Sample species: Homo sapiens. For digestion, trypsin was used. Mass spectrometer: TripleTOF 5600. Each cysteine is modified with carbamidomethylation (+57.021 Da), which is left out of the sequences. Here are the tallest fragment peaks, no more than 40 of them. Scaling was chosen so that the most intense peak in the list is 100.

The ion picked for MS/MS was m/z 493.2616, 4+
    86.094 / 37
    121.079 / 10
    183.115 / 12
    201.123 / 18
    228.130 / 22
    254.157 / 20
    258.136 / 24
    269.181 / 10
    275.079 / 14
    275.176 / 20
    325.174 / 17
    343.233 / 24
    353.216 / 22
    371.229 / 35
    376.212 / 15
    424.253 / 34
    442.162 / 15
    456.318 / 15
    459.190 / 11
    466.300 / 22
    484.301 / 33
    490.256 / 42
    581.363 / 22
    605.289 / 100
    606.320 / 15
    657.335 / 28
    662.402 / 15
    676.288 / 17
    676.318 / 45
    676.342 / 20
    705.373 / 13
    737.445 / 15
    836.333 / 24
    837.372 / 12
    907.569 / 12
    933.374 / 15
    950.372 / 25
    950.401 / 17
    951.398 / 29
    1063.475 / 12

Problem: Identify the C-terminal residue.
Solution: K (lysine).

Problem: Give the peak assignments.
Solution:
  275.176 y3
  376.212 y4
  490.256 y5
  605.289 y6
  676.318 y7
  950.401 y9
  1063.475 y10
  201.123 b2
  371.229 b4
  581.363 b6
  737.445 b8
  907.569 b10
  933.374 y9-NH3
  183.115 b2-H2O
  353.216 b4-H2O
  466.300 b5-H2O
  343.233 a4
  275.079 internal NC
  424.253 internal PVGAV
  86.094 immonium L/I

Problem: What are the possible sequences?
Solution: {"ISLGLPVGAVINCADNTGAK": "99%"}

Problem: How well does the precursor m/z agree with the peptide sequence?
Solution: The error is -6.6 ppm relative to the theoretical m/z of 493.2648.

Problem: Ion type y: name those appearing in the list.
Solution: y3, y4, y5, y6, y7, y9 and y10.

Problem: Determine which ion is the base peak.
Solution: What appears at m/z 605.289 is y6, namely the last 6 residues (DNTGAK), charge 1+.

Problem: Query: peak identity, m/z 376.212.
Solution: m/z 376.212 is assigned as y4, that is, the last 4 residues (TGAK), charge 1+.